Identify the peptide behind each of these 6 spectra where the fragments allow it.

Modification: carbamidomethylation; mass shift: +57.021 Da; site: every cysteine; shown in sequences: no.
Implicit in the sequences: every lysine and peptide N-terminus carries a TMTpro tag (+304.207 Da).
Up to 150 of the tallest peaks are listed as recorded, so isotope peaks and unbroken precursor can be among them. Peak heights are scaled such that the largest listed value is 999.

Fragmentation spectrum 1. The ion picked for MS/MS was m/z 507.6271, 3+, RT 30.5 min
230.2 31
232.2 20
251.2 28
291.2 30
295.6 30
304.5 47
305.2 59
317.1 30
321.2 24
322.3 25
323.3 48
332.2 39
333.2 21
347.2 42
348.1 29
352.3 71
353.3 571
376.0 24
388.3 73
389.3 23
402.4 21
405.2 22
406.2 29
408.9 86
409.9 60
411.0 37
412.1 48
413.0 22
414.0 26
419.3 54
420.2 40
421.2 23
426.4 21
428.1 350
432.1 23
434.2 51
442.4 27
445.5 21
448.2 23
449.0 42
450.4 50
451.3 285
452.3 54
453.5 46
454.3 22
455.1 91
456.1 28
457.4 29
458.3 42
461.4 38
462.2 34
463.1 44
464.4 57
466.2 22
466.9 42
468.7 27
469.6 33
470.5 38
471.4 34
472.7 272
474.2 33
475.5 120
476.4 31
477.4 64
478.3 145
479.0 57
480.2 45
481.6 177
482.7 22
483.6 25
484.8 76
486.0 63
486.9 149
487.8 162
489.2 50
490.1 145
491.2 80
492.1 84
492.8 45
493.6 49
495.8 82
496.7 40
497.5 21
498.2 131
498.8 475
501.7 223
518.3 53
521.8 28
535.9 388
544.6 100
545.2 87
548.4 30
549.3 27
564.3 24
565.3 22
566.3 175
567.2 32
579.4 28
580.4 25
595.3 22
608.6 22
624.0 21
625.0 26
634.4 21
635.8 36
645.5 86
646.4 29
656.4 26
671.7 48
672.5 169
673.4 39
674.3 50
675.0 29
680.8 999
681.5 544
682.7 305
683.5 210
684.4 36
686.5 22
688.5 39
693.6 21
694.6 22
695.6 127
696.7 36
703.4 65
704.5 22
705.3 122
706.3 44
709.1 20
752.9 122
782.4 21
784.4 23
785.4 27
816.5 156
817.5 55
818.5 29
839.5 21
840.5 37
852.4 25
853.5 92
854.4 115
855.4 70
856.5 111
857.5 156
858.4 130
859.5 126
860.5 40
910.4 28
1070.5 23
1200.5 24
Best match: REDIHDK
Est. probability: 0.95
Also possible: none close
Peak identities:
m/z 451.3: y1
m/z 566.3: y2
m/z 703.4: y3
m/z 816.5: y4
m/z 408.9: y4^2
m/z 461.4: b1
m/z 705.3: b3
m/z 353.3: b3^2
m/z 478.3: b5^2
m/z 1070.5: b6
m/z 535.9: b6^2
m/z 501.7: parent-H2O^3
m/z 452.3: y1 M+1
m/z 567.2: y2 M+1
m/z 704.5: y3 M+1
m/z 706.3: b3 M+1
m/z 817.5: y4 M+1

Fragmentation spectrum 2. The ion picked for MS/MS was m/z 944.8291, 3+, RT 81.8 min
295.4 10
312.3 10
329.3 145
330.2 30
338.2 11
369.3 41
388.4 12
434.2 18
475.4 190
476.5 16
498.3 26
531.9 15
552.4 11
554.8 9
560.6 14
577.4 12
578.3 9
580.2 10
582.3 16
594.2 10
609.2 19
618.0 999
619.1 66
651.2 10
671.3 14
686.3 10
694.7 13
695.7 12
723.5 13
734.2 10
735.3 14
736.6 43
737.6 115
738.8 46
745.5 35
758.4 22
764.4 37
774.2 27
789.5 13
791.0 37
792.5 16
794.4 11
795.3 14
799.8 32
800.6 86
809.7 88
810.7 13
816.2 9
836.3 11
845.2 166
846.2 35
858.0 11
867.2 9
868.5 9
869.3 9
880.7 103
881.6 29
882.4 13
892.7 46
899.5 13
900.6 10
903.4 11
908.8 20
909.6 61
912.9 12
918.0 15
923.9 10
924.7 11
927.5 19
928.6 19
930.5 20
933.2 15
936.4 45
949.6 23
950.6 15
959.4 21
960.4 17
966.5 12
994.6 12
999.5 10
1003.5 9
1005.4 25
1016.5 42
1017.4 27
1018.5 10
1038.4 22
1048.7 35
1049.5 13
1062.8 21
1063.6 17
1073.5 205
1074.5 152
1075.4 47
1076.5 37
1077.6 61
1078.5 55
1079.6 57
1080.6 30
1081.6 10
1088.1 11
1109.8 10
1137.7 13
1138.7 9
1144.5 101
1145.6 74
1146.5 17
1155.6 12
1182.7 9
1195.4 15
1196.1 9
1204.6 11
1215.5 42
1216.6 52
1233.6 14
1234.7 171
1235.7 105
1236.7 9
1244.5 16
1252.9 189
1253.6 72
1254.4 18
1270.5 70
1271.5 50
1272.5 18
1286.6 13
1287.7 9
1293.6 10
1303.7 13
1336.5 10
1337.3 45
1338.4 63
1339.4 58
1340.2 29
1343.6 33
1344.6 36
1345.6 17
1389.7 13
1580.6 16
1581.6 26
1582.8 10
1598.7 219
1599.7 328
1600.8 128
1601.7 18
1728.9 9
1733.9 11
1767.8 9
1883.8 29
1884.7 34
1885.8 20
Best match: KPDLGDPGTGAAAGGGGSSGGLDGPR
Est. probability: 0.99
Also possible: none close
Peak identities:
m/z 329.3: y3
m/z 758.4: y8
m/z 959.4: y11
m/z 1016.5: y12
m/z 1073.5: y13
m/z 1144.5: y14
m/z 1215.5: y15
m/z 1343.6: y17
m/z 1598.7: y20
m/z 799.8: y20^2
m/z 1883.8: y23
m/z 1048.7: y25^2
m/z 737.6: b1
m/z 369.3: b1^2
m/z 949.6: b3
m/z 475.4: b3^2
m/z 1062.8: b4
m/z 1234.7: b6
m/z 618.0: b6^2
m/z 745.5: b9^2
m/z 774.2: b10^2
m/z 809.7: b11^2
m/z 845.2: b12^2
m/z 880.7: b13^2
m/z 1038.4: b18^2
m/z 1252.9: b23^2
m/z 791.0: y20-H2O^2
m/z 950.6: b3 M+1
m/z 1017.4: y12 M+1
m/z 1063.6: b4 M+1
m/z 1074.5: y13 M+1
m/z 1145.6: y14 M+1
m/z 1235.7: b6 M+1
m/z 1884.7: y23 M+1

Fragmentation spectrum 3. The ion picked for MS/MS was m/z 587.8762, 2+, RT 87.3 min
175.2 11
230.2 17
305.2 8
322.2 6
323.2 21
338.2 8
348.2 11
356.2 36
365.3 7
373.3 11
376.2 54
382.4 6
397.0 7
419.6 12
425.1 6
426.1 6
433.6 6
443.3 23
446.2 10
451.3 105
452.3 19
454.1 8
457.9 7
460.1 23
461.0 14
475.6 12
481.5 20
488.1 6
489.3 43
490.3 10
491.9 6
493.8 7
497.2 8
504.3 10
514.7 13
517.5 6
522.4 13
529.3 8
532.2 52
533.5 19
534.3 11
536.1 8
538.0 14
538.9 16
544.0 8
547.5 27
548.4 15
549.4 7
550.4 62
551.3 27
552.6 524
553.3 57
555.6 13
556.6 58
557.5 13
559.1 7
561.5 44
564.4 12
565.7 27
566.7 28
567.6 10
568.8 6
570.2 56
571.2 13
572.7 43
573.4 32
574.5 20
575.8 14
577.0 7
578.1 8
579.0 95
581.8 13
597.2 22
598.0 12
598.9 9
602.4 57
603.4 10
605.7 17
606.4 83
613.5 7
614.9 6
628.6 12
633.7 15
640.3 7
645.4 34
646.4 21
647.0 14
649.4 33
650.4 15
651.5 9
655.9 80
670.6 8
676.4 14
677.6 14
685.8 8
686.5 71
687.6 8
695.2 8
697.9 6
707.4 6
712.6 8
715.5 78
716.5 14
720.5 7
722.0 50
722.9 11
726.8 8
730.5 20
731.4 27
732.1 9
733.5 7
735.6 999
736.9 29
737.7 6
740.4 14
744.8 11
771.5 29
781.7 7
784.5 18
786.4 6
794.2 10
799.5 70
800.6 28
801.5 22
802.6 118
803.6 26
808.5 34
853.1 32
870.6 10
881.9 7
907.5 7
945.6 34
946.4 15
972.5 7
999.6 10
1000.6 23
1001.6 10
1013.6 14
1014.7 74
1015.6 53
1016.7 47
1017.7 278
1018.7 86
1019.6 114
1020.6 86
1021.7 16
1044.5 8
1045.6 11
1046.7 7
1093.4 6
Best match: ALIISPTR
Est. probability: 0.80
Also possible: ALILSPTR (prob. 0.05)
The I/L forms fit the peaks equally well.
Peak identities (best match):
m/z 573.4: y5
m/z 686.5: y6
m/z 799.5: y7
m/z 376.2: b1
m/z 489.3: b2
m/z 602.4: b3
m/z 715.5: b4
m/z 802.6: b5
m/z 1000.6: b7
m/z 356.2: y3-NH3
m/z 443.3: y4-NH3
m/z 579.0: parent-H2O^2
m/z 490.3: b2 M+1
m/z 603.4: b3 M+1
m/z 687.6: y6 M+1
m/z 716.5: b4 M+1
m/z 800.6: y7 M+1
m/z 803.6: b5 M+1
m/z 1001.6: b7 M+1

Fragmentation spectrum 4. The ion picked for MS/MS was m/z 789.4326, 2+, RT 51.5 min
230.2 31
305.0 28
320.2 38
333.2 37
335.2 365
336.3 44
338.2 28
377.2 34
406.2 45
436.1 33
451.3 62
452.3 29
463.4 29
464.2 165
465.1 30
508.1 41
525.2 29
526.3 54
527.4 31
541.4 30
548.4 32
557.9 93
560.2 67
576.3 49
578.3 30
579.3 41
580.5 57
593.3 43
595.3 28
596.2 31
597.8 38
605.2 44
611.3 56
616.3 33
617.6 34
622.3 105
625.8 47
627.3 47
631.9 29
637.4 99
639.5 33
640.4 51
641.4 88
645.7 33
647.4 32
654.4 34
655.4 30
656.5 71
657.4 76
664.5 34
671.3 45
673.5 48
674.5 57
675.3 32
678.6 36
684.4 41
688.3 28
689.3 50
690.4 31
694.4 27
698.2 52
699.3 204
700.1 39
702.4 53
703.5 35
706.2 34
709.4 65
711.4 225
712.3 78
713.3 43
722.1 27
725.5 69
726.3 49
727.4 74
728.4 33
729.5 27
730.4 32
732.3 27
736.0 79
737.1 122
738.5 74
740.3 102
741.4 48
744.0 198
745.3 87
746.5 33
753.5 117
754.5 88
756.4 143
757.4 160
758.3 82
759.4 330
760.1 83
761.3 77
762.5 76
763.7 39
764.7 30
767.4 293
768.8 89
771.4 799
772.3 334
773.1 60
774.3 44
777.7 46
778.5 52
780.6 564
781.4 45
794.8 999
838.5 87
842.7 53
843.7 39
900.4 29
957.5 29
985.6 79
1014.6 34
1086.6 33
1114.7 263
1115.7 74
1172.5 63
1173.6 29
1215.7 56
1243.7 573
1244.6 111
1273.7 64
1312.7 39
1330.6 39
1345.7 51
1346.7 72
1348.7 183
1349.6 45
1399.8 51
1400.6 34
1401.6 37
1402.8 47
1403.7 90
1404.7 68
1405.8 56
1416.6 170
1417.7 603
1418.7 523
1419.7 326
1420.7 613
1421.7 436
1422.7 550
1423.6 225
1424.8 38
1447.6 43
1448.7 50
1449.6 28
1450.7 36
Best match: TKFEECR
Est. probability: 0.90
Also possible: none close
Peak identities:
m/z 335.2: y2
m/z 464.2: y3
m/z 740.3: y5
m/z 406.2: b1
m/z 838.5: b2
m/z 985.6: b3
m/z 1114.7: b4
m/z 557.9: b4^2
m/z 1243.7: b5
m/z 622.3: b5^2
m/z 1403.7: b6
m/z 780.6: parent-H2O^2
m/z 465.1: y3 M+1
m/z 741.4: y5 M+1
m/z 1115.7: b4 M+1
m/z 1244.6: b5 M+1
m/z 1404.7: b6 M+1

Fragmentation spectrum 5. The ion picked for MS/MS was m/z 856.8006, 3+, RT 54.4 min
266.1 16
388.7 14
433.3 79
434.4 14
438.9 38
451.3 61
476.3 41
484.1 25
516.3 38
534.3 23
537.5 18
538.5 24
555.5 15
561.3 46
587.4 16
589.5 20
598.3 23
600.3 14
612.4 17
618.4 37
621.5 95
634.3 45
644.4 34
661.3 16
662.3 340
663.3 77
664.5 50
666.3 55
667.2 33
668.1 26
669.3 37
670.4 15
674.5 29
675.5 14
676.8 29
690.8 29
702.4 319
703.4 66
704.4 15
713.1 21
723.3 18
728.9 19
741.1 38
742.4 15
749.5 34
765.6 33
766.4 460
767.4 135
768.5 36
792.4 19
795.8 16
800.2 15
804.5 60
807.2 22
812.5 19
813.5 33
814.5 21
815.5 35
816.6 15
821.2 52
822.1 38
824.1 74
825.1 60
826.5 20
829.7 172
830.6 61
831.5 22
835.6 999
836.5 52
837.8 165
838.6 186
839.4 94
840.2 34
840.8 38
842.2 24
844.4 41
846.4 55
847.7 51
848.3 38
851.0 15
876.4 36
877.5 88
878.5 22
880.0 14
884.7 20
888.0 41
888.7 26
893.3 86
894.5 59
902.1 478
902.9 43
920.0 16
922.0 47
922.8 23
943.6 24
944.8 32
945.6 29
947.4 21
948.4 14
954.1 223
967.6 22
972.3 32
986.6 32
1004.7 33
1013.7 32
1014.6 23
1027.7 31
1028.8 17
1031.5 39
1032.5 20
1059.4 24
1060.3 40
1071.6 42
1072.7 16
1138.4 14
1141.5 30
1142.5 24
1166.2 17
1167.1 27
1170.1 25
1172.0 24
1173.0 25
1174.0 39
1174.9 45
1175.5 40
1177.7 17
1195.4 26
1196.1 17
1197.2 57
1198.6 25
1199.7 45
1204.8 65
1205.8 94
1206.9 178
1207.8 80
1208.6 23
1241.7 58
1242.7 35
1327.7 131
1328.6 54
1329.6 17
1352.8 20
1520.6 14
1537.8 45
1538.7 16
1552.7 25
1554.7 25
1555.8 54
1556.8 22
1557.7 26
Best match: QQTPPSQQQPLHQPAM(+15.99)K
Est. probability: 0.99
Also possible: none close
Peak identities:
m/z 451.3: y1
m/z 598.3: y2
m/z 669.3: y3
m/z 766.4: y4
m/z 1031.5: y6
m/z 1241.7: y8
m/z 621.5: y8^2
m/z 813.5: y11^2
m/z 954.1: y14^2
m/z 561.3: b2
m/z 662.3: b3
m/z 943.6: b6
m/z 1071.6: b7
m/z 1199.7: b8
m/z 1327.7: b9
m/z 1537.8: b11
m/z 837.8: b12^2
m/z 902.1: b13^2
m/z 877.5: y5-NH3
m/z 829.7: b12-NH3^2
m/z 634.3: a3
m/z 893.3: b13-H2O^2 or b13-NH3^2
m/z 663.3: b3 M+1
m/z 670.4: y3 M+1
m/z 767.4: y4 M+1
m/z 878.5: y5-NH3 M+1
m/z 1032.5: y6 M+1
m/z 1072.7: b7 M+1
m/z 1242.7: y8 M+1
m/z 1328.6: b9 M+1
m/z 1538.7: b11 M+1

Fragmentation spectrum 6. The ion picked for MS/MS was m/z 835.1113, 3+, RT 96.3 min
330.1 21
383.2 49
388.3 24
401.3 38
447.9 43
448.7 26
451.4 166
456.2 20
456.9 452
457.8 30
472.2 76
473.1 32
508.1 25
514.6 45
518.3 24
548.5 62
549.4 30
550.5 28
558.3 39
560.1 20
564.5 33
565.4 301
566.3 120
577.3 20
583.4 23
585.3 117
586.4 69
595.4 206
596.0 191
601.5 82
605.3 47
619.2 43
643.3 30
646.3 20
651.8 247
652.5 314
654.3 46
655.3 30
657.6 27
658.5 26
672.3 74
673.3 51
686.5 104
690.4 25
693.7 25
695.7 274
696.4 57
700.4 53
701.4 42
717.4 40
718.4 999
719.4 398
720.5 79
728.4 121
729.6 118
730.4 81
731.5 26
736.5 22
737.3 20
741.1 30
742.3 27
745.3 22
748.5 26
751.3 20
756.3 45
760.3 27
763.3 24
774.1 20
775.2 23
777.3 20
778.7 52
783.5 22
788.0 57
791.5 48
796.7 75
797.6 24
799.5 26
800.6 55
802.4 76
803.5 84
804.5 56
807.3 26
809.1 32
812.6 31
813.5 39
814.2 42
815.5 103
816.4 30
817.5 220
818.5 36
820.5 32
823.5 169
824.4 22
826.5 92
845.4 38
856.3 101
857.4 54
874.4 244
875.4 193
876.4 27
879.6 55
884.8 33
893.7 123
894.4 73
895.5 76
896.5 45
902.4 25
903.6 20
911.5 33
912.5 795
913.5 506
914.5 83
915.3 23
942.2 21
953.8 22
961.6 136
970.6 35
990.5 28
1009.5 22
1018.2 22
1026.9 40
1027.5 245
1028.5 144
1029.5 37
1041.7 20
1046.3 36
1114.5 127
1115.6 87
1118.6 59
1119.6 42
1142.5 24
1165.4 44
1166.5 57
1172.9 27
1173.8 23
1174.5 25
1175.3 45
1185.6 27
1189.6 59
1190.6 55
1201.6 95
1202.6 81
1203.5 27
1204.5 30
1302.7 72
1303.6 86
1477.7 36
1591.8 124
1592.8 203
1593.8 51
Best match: NVSIPSSEALSSDPSYNK
Est. probability: 0.99
Also possible: none close
Peak identities:
m/z 451.4: y1
m/z 565.4: y2
m/z 728.4: y3
m/z 912.5: y5
m/z 456.9: y5^2
m/z 1027.5: y6
m/z 1114.5: y7
m/z 1201.6: y8
m/z 601.5: y8^2
m/z 893.7: y14^2
m/z 518.3: b2
m/z 605.3: b3
m/z 718.4: b4
m/z 1118.6: b8
m/z 1189.6: b9
m/z 595.4: b9^2
m/z 1302.7: b10
m/z 651.8: b10^2
m/z 695.7: b11^2
m/z 1591.8: b13
m/z 895.5: y5-NH3
m/z 700.4: b4-H2O
m/z 686.5: b11-H2O^2
m/z 577.3: a3
m/z 815.5: y4 or b5
m/z 566.3: y2 M+1
m/z 719.4: b4 M+1
m/z 896.5: y5-NH3 M+1
m/z 913.5: y5 M+1
m/z 1028.5: y6 M+1
m/z 1115.6: y7 M+1
m/z 1119.6: b8 M+1
m/z 1190.6: b9 M+1
m/z 1202.6: y8 M+1

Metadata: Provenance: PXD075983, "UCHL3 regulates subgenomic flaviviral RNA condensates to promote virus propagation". The sample was obtained from Homo sapiens. Biotin-labelled proteins captured on streptavidin magnetic beads, eluted by boiling, digested, TMT labelled, peptides fractionated; LC-MS/MS on Q Exactive Orbitrap. Protein digestion was performed with trypsin. The mass spectrometer used was Q Exactive HF, with CID as the fragmentation method. Low-resolution MS/MS; allow 0.5 m/z on fragment masses.